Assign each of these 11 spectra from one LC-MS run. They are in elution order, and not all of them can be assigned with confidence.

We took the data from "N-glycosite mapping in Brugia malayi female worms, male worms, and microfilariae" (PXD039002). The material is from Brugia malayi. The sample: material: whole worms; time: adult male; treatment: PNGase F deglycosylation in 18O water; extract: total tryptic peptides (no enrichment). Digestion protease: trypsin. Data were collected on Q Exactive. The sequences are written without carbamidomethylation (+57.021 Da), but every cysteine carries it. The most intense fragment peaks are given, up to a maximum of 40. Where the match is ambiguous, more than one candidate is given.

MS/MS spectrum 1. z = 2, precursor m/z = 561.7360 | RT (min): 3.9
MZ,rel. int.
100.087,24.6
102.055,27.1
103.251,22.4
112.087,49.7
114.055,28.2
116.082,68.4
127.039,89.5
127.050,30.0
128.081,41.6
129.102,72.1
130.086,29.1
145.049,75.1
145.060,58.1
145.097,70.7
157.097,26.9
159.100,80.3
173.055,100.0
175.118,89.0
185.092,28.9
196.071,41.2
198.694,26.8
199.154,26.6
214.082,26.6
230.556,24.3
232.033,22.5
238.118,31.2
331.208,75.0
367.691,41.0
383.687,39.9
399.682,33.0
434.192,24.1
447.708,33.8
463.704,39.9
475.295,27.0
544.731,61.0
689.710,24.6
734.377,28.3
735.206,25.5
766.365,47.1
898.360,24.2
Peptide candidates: unknown

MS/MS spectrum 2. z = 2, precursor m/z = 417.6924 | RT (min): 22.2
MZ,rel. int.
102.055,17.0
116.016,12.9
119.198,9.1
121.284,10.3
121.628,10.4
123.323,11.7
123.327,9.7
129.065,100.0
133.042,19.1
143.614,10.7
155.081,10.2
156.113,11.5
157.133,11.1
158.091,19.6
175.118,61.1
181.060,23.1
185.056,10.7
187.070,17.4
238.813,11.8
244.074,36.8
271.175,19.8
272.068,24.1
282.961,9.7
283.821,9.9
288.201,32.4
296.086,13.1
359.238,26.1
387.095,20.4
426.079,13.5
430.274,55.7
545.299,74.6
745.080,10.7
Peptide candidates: {"ECDAALR": 0.95}
Stretches of unproven order: E1-C2
Peaks accounted for:
102.055: a1
133.042: imm C(cam)
158.091: y1-NH3
175.118: y1
187.070: int. DA
271.175: y2-NH3
272.068: b2-H2O
288.201: y2
359.238: y3
387.095: b3-H2O
430.274: y4
545.299: y5

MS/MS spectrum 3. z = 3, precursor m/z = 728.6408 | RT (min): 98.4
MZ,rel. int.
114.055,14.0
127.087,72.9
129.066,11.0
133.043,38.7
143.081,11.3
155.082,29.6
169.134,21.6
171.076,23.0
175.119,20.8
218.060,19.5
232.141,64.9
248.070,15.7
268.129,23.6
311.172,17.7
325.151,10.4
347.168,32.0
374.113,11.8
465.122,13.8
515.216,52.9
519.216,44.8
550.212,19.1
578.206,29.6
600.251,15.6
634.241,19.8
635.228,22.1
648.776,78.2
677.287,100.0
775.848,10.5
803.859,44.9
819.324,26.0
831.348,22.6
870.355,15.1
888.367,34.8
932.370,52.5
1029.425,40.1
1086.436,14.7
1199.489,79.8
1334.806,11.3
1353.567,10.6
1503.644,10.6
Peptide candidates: none found

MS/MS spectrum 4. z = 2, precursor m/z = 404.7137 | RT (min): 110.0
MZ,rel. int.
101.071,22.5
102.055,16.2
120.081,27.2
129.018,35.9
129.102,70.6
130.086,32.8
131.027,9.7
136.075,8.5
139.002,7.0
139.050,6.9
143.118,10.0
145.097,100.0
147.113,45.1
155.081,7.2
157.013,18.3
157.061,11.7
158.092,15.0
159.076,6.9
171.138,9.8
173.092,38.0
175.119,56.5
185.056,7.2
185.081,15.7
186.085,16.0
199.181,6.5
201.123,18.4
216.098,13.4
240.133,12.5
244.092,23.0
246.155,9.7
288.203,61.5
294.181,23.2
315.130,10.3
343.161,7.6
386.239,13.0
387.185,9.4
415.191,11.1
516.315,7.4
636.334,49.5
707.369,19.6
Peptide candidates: {"TAINDFK": 0.70}
Peaks accounted for:
120.081: imm F
129.102: y1-H2O
130.086: y1-NH3
145.097: a2
147.113: y1
155.081: b2-H2O
173.092: b2
294.181: y2
343.161: int. IND
636.334: y5
707.369: y6

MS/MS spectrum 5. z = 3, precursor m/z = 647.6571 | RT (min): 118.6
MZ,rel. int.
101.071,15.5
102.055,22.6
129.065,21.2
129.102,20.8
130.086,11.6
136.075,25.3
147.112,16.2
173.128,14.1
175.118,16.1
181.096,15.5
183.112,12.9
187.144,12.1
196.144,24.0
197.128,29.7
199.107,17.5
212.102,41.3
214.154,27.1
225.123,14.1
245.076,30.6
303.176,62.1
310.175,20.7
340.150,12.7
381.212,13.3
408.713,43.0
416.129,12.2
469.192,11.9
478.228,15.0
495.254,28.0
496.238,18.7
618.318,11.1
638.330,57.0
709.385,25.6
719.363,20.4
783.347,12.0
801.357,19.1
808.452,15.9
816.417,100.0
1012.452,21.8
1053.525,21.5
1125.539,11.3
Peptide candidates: {"EPSLSSAEPNIPTVTDQR": 0.90}
Stretches of unproven order: E1-E8, P9-N10, V14-D16
Peaks accounted for:
101.071: imm Q
102.055: a1
175.118: y1
199.107: a2
303.176: y2
408.713: y7^2
496.238: b5-H2O
618.318: y5
719.363: y6
783.347: b8-H2O
801.357: b8
816.417: y7
1012.452: b10
1125.539: b11

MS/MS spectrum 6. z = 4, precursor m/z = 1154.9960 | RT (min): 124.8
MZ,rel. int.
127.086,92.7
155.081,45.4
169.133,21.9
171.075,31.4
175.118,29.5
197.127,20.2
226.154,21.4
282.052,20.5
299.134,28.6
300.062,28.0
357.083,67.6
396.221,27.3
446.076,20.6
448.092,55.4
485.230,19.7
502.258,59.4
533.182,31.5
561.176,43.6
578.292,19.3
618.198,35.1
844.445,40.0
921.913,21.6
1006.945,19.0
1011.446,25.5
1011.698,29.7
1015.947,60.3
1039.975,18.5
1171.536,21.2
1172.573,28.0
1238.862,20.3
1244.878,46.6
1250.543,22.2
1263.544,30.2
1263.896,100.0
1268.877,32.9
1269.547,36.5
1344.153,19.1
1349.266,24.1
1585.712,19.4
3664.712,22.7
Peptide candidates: not identified

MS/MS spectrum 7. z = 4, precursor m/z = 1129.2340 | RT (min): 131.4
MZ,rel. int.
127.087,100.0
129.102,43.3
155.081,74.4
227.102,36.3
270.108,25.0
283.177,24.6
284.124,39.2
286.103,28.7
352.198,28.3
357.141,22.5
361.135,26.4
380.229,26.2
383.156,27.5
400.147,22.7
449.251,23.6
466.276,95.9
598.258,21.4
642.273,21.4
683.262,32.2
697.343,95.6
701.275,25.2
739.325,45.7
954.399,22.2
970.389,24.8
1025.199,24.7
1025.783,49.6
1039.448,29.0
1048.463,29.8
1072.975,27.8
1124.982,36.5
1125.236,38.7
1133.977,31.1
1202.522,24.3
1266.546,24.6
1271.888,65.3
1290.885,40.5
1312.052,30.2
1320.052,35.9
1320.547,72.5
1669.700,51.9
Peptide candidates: unknown

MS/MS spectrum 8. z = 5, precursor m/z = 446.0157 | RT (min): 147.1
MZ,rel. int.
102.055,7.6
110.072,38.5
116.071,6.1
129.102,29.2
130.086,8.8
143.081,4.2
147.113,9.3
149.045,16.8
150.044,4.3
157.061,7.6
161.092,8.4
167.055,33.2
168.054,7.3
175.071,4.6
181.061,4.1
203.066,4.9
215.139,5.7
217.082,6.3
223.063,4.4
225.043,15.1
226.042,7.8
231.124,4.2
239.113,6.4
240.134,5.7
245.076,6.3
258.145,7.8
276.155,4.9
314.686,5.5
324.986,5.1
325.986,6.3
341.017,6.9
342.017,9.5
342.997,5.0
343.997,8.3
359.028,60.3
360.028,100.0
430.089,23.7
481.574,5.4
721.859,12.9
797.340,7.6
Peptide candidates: {"TSDEITHPSRPDEDEKIEK": 0.60}
Peaks accounted for:
102.055: imm E
110.072: imm H
129.102: y1-H2O
130.086: y1-NH3
147.113: y1
161.092: a2
258.145: y2-H2O
276.155: y2
314.686: y5-H2O^2
481.574: y12^3
721.859: y12^2

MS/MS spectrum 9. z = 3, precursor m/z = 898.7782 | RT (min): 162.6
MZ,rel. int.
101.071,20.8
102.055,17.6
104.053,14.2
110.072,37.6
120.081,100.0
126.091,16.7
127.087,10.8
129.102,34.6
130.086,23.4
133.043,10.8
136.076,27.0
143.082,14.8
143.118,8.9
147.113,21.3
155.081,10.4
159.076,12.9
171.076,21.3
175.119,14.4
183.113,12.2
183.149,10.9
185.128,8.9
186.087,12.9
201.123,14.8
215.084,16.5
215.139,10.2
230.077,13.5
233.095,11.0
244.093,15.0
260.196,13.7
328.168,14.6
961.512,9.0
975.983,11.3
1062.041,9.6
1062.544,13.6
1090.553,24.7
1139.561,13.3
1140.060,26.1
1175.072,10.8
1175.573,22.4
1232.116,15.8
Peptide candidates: {"MTLANDVDLDEFIAAKDELSGADIK": 0.60}
Peaks accounted for:
102.055: imm E
104.053: imm M
120.081: imm F
129.102: y1-H2O
130.086: y1-NH3
147.113: y1
215.084: b2-H2O
233.095: b2
244.093: int. GAD
260.196: y2
328.168: b3-H2O
1139.561: y21^2
1140.060: y21^2 isotope
1175.072: y22^2
1175.573: y22^2 isotope

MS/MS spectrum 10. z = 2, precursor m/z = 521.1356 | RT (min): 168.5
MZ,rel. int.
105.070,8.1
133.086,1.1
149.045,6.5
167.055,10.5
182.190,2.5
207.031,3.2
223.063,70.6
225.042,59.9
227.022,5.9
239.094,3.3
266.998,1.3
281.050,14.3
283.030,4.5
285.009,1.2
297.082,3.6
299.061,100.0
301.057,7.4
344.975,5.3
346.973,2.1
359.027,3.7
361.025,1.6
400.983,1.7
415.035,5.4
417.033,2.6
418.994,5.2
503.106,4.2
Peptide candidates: unknown

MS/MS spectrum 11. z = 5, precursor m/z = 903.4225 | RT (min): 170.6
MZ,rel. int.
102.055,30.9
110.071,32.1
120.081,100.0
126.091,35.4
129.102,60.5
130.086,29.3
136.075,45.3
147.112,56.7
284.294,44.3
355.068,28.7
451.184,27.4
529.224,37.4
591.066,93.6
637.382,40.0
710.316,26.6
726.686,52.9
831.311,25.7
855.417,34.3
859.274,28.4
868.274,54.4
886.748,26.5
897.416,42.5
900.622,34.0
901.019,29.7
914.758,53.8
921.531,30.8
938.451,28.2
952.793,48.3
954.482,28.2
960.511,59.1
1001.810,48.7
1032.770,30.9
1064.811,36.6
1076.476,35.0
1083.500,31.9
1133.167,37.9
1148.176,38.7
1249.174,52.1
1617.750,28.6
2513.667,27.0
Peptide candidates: unassigned